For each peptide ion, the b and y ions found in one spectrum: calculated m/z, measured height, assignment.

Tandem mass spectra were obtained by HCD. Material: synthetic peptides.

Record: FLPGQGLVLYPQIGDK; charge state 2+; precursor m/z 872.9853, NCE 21
742.909, 100 [y14^2]
657.357, 7 [y6]
820.420, 5 [y7]
933.504, 4 [y8]
1202.678, 4 [y11]
1088.614, 4 [b10]
1032.572, 4 [y9]
1484.811, 3 [y14]
812.466, 3 [b8]
925.551, 3 [b9]
261.160, 2 [b2]
799.451, 1 [y15^2]
543.293, 1 [b5]
319.161, 1 [y3]
713.398, 1 [b7]
1145.656, 1 [y10]
1387.758, 1 [y13]
432.245, 1 [y4]
665.872, 1 [y12^2]
1313.725, 1 [b12]
600.314, 1 [b6]

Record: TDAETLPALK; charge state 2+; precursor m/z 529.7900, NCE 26
842.498, 100 [y8]
217.082, 90 [b2]
642.419, 75 [y6]
771.461, 49 [y7]
428.287, 48 [y4]
288.119, 30 [b3]
541.371, 20 [y5]
957.525, 14 [y9]
417.162, 13 [b4]
147.113, 6 [y1]
518.209, 4 [b5]
421.753, 4 [y8^2]
260.197, 4 [y2]
631.293, 3 [b6]
331.234, 3 [y3]
479.266, 1 [y9^2]
386.234, 1 [y7^2]
912.467, 1 [b9]
799.383, 1 [b8]
728.346, 1 [b7]

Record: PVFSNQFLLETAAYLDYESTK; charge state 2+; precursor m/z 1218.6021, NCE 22
1390.637, 100 [y12]
1261.595, 93 [y11]
1503.721, 85 [y13]
1089.510, 59 [y9]
933.483, 57 [b8]
1018.473, 54 [y8]
1616.805, 53 [y14]
1160.547, 49 [y10]
1046.567, 47 [b9]
742.325, 44 [y6]
855.409, 44 [y7]
673.330, 39 [b6]
820.399, 38 [b7]
1175.609, 37 [b10]
627.298, 36 [y5]
1763.874, 36 [y15]
335.193, 27 [y3]
1276.657, 23 [b11]
344.197, 21 [b3]
464.235, 21 [y4]
1120.542, 20 [y19^2]
545.272, 19 [b5]
197.128, 19 [b2]
1418.731, 18 [b13]
1347.694, 16 [b12]
431.229, 14 [b4]
1581.795, 13 [b14]
1694.879, 12 [b15]
1891.932, 12 [y16]
248.160, 5 [y2]
1809.906, 5 [b16]
147.113, 3 [y1]

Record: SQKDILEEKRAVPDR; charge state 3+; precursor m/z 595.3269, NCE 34
720.894, 100 [y12^2]
784.941, 78 [y13^2]
663.380, 42 [y11^2]
175.119, 37 [y1]
606.838, 30 [y10^2]
421.254, 23 [y7^2]
216.098, 22 [b2]
550.296, 12 [y9^2]
485.775, 9 [y8^2]
459.220, 6 [b4]
387.199, 5 [y3]
572.304, 5 [b5]
557.304, 4 [y5]
486.267, 4 [y4]
805.431, 4 [b14^2]
357.206, 3 [y6^2]
685.388, 2 [b6]
699.391, 2 [b12^2]
344.193, 1 [b3]

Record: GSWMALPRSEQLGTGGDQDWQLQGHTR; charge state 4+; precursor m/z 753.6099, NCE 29
850.753, 100 [y23^3]
789.379, 70 [y21^3]
711.390, 46 [y6]
894.433, 44 [y24^3]
598.306, 42 [y5]
827.074, 42 [y22^3]
470.247, 39 [y4]
331.140, 39 [b3]
828.380, 35 [y15^2]
749.345, 33 [y13^2]
839.448, 29 [y7]
513.267, 22 [y8^2]
1025.528, 15 [y8]
276.167, 15 [y2]
533.218, 12 [b5]
884.922, 12 [y16^2]
634.810, 11 [y10^2]
799.869, 11 [y14^2]
175.119, 10 [y1]
413.226, 9 [y3]
1140.554, 9 [y9]
462.181, 8 [b4]
646.302, 8 [b6]
356.198, 7 [y6^2]
720.834, 7 [y12^2]
420.228, 5 [y7^2]
1243.589, 5 [b11]
570.781, 4 [y9^2]
692.324, 4 [y11^2]
956.460, 4 [y25^3]
948.951, 3 [y17^2]
1115.530, 3 [b10]
986.488, 3 [b9]
1183.565, 3 [y21^2]
707.351, 2 [b13^2]
299.656, 2 [y5^2]
678.840, 2 [b12^2]
145.061, 2 [b2]
786.385, 2 [b15^2]
622.298, 2 [b11^2]
558.269, 1 [b10^2]
590.284, 1 [y16^3]
533.582, 1 [y14^3]

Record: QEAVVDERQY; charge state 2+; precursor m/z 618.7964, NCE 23
809.379, 100 [y6]
710.310, 74 [y5]
979.484, 38 [y8]
595.283, 33 [y4]
258.108, 25 [b2]
908.447, 22 [y7]
329.146, 20 [b3]
428.214, 17 [b4]
466.241, 8 [y3]
528.259, 6 [b9^2]
527.282, 5 [b5]
454.727, 4 [y7^2]
405.193, 4 [y6^2]
182.081, 3 [y1]
642.309, 3 [b6]
1108.527, 3 [y9]
490.246, 3 [y8^2]
310.140, 2 [y2]
927.453, 1 [b8]
554.767, 1 [y9^2]
771.352, 1 [b7]
464.230, 1 [b8^2]

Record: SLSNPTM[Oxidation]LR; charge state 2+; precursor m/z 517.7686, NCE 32
633.339, 100 [y5]
834.414, 52 [y7]
201.123, 50 [b2]
317.173, 45 [y5^2]
747.382, 18 [y6]
288.155, 10 [b3]
536.286, 9 [y4]
288.203, 6 [y2]
175.119, 6 [y1]
435.238, 4 [y3]
374.195, 3 [y6^2]
402.198, 2 [b4]
417.711, 1 [y7^2]
499.251, 1 [b5]
474.253, 1 [y8^2]
268.647, 1 [y4^2]

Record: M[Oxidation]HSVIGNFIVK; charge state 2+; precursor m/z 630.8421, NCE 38
147.113, 100 [y1]
285.102, 84 [b2]
246.181, 52 [y2]
755.350, 47 [b7]
372.134, 31 [b3]
584.286, 25 [b5]
471.202, 24 [b4]
902.419, 23 [b8]
976.583, 19 [y9]
677.398, 19 [y6]
790.482, 14 [y7]
359.265, 13 [y3]
506.334, 10 [y4]
641.308, 9 [b6]
889.551, 8 [y8]
620.377, 6 [y5]
557.324, 6 [y10^2]
451.713, 5 [b8^2]
339.203, 4 [y6^2]
1015.503, 2 [b9]
1113.641, 1 [y10]
292.647, 1 [b5^2]

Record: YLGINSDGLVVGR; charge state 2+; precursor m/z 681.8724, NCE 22
916.485, 100 [y9]
1086.590, 95 [y11]
277.155, 58 [b2]
334.176, 42 [b3]
802.442, 33 [y8]
232.140, 33 [y2]
447.260, 27 [b4]
331.209, 24 [y3]
715.410, 20 [y7]
543.799, 19 [y11^2]
430.277, 19 [y4]
561.303, 11 [b5]
1029.569, 11 [y10]
1131.604, 8 [b11]
763.362, 7 [b7]
1032.536, 6 [b10]
458.746, 6 [y9^2]
933.468, 4 [b9]
648.335, 3 [b6]
175.119, 3 [y1]
543.361, 2 [y5]
515.288, 2 [y10^2]
1199.674, 2 [y12]
1188.626, 1 [b12]
820.384, 1 [b8]

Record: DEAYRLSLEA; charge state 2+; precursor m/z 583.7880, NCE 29
948.479, 100 [b8]
245.077, 95 [b2]
922.499, 74 [y8]
835.394, 49 [b7]
851.462, 37 [y7]
316.114, 26 [b3]
1077.521, 21 [b9]
688.399, 19 [y6]
635.278, 18 [b5]
748.362, 17 [b6]
219.098, 17 [y2]
418.201, 11 [b7^2]
474.743, 6 [b8^2]
332.182, 6 [y3]
539.264, 5 [b9^2]
374.685, 3 [b6^2]
419.214, 2 [y4]
479.177, 2 [b4]
532.298, 1 [y5]

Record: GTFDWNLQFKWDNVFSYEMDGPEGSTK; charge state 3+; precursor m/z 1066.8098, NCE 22
1447.605, 100 [y13]
921.398, 91 [y9]
675.331, 90 [y7]
1300.536, 87 [y12]
1050.441, 82 [y10]
790.358, 73 [y8]
876.412, 54 [b14^2]
392.214, 38 [y4]
1213.504, 35 [y11]
421.172, 25 [b4]
724.306, 21 [y13^2]
834.378, 21 [b7]
1109.505, 19 [b9]
949.947, 19 [b15^2]
618.309, 18 [y6]
826.878, 17 [b13^2]
962.437, 15 [b8]
993.463, 15 [b16^2]
147.113, 10 [y1]
159.076, 8 [b2]

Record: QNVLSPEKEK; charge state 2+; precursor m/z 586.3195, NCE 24
717.378, 100 [y6]
830.462, 99 [y7]
630.346, 70 [y5]
342.177, 63 [b3]
243.109, 43 [b2]
929.530, 42 [y8]
455.261, 14 [b4]
404.250, 10 [y3]
147.113, 9 [y1]
542.293, 8 [b5]